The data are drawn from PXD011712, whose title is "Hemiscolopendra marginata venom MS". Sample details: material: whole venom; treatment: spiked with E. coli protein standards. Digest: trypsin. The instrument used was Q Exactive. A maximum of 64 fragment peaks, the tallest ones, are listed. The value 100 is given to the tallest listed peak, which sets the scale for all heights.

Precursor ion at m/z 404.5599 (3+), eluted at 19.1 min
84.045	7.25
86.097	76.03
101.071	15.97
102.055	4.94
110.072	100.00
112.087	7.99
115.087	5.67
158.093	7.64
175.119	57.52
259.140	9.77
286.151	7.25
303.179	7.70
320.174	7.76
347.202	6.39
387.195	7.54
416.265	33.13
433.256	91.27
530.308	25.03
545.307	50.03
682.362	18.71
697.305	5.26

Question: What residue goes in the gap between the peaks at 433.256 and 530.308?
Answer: The gap amounts to 97.052; the matching residue is proline (P) at residue mass 97.053.

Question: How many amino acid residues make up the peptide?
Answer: Peptide length = 9 residues.

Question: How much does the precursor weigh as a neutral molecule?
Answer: The neutral mass is 1210.658 Da, from (m/z − 1.00728) × 3.

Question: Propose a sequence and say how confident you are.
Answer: RYIPHELQR (prob. 99%)

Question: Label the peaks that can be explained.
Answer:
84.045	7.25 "immonium E-H2O"
86.097	76.03 "immonium L/I"
101.071	15.97 "immonium Q"
102.055	4.94 "immonium E"
110.072	100.00 "immonium H"
112.087	7.99 "immonium R-NH3"
115.087	5.67 "unassigned"
158.093	7.64 "y1-NH3"
175.119	57.52 "y1"
259.140	9.77 "unassigned"
286.151	7.25 "y2-NH3"
303.179	7.70 "y2"
320.174	7.76 "b2"
347.202	6.39 "unassigned"
387.195	7.54 "unassigned"
416.265	33.13 "y3"
433.256	91.27 "b3"
530.308	25.03 "b4"
545.307	50.03 "y4"
682.362	18.71 "y5"
697.305	5.26 "unassigned"

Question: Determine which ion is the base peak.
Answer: m/z: 110.072 | Ion: immonium H | Description: the immonium ion of histidine

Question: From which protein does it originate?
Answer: Venom protein (A0A646QDA2), residues 27 to 35.